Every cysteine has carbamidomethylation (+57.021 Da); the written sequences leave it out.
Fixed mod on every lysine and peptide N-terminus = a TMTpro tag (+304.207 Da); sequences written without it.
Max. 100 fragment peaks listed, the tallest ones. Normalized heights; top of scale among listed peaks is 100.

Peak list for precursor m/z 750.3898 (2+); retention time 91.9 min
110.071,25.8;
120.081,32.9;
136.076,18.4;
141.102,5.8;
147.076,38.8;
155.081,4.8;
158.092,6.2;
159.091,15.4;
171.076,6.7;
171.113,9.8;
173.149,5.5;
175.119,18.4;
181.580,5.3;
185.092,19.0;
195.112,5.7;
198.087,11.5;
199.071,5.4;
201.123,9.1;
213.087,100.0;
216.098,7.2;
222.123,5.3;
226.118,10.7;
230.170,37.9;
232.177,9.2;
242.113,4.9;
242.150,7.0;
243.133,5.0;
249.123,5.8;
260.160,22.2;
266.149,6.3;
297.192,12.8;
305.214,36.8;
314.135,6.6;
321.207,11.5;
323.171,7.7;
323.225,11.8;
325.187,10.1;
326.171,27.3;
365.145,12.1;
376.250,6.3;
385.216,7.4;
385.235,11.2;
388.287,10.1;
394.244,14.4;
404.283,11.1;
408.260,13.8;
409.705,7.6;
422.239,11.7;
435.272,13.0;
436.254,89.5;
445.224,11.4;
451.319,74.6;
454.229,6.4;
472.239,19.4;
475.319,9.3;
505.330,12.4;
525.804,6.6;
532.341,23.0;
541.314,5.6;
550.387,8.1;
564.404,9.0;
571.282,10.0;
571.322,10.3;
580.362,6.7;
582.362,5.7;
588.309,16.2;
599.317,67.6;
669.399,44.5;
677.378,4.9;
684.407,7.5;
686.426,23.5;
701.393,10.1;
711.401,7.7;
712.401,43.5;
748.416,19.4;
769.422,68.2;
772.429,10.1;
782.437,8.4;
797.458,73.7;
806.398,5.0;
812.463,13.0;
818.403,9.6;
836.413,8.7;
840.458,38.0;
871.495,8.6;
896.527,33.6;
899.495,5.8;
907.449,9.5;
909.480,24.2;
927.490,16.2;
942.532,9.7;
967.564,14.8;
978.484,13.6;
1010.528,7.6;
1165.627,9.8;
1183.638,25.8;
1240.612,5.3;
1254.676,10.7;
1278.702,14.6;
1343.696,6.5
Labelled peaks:
y1 +Q 147.076
y2 +L 260.160
y4 +PD 472.239
b1 +M 436.254
b2 +Y 599.317
b3 +L 712.401
b4 +G 769.422
b5 +A 840.458
b6 +S 927.490
b9 +TPD 1240.612
y2-H2O 242.150
y2-NH3 243.133
y4-H2O 454.229
b6-H2O 909.480
b7-H2O 1010.528
a1 408.260
a2 571.322
a3 684.407
a5 812.463
a6 899.495
int. GAS-H2O 198.087
int. GAS 216.098
int. TPD 314.135
int. PDL 326.171
Imm-Y 136.076
whole tag 305.214
Sequence: MYLGASTPDLQ [confident, 99%]
PTMs: only the fixed ones | Formula: C60[13C]7H107N13[15N]2O21S | Calculated mass: 1498.7662 Da | Precursor mass error: -0.8 ppm | Cleavages seen: 9 of 10 | Protein's organism: Mus musculus | Observed mass: 1498.765 Da | Stretches of unproven order: P8-D9
Apparently also in the isolation window: GLGHQVATDALVAMEK, charge 3, m/z 750.09; its peaks: y1 451.319, b2 475.319, b3 532.341, y2 580.362, b4 669.399, y3 711.401, y4 782.437, b5 797.458, b6 896.527, b7 967.564, b9 1183.638, b10 1254.676

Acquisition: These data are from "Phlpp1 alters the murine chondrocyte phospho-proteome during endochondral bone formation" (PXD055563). Sample source (organism): Mus musculus. Sample conditions: material: chondrocytes; extract: total protein (unenriched); fraction: 06. Protein cleavage by trypsin. Instrument of acquisition: Orbitrap Fusion Lumos.